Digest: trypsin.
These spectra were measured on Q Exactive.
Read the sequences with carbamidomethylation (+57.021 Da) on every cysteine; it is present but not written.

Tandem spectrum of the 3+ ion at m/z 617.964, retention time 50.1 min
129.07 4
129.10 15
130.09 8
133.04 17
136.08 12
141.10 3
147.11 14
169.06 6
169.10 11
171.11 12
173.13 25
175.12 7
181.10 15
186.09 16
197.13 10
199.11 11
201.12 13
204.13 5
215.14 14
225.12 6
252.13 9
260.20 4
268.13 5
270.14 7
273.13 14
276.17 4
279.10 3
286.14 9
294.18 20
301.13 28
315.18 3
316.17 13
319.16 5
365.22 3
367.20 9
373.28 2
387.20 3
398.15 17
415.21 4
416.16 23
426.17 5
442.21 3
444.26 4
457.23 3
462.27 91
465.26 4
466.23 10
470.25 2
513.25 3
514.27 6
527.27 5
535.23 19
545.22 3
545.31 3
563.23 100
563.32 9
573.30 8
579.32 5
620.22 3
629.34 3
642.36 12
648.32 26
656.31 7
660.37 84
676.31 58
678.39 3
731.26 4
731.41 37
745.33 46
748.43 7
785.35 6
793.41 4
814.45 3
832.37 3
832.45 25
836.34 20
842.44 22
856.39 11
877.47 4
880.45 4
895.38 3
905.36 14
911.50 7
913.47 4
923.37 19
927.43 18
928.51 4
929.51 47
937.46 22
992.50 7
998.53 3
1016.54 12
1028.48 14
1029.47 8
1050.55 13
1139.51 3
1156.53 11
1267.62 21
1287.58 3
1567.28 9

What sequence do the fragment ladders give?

The neutral mass of the precursor (m/z 617.964, 3+) is 1850.870 Da.

y series, C-terminal end first, starting from the mass of water plus a proton (19.018):
y1 147.11: +128.09 = K
y2 294.18: +147.07 = F
y3 365.22: +71.04 = A
y4 462.27: +97.05 = P
y5 563.32: +101.05 = T
y6 660.37: +97.05 = P
y7 731.41: +71.04 = A
y8 832.45: +101.04 = T
y9 929.51: +97.06 = P
y10 1016.54: +87.03 = S
Step from the last y ion to MH+: 835.34 = an unassigned stretch

The b ions, taken from the N-terminus, build up from a proton (1.007):
b2 301.13: +300.12 = a gap that may be H + Y, or N + W (this step gives no order)
b3 416.16: +115.03 = D
b4 563.23: +147.07 = F
b5 676.31: +113.08 = L/I
b6 836.34: +160.03 = C(+57.02)
b7 923.37: +87.03 = S

The steps fix [300.12]DFLCSPTAPTPAFK, where a mass stands for residues that they leave open. Each L may be isoleucine.

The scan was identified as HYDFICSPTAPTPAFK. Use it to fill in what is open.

HY weighs 300.122, for the gap of 300.12.
The whole peptide comes to 1850.866 Da, against 1850.870 measured.

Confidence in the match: 99%
Fragment annotation: 563.23 -> b4, 462.27 -> y4, 660.37 -> y6, 676.31 -> b5, 929.51 -> y9, 731.41 -> y7, 301.13 -> b2, 648.32 -> a5, 832.45 -> y8, 416.16 -> b3, 294.18 -> y2, 836.34 -> b6, 535.23 -> a4, 923.37 -> b7, 398.15 -> b3-H2O, 133.04 -> imm. C(cam), 129.10 -> y1-H2O, 181.10 -> int PT-H2O, 905.36 -> b7-H2O, 273.13 -> a2, 147.11 -> y1, 316.17 -> int PAF, 1016.54 -> y10, 136.08 -> imm. Y, 642.36 -> y6-H2O, 169.10 -> int AP, 199.11 -> int PT, 367.20 -> int PTAP, 563.32 -> y5, 252.13 -> int PTA-H2O, 130.09 -> y1-NH3, 911.50 -> y9-H2O, 270.14 -> int PTA, 514.27 -> int PTPAF, 426.17 -> int YDF, 276.17 -> y2-H2O, 465.26 -> y9++, 444.26 -> y4-H2O, 365.22 -> y3, 998.53 -> y10-H2O, 545.22 -> b4-H2O, 895.38 -> a7, 141.10 -> int AP-CO, 279.10 -> int YD, 545.31 -> y5-H2O, 814.45 -> y8-H2O
Likely interfering peptide: IGDIVIAENFKPEQHFTQGPAR (4+), giving 171.11 -> b2, 175.12 -> y1, 286.14 -> b3, 629.34 -> y6, 913.47 -> y8, 1267.62 -> y11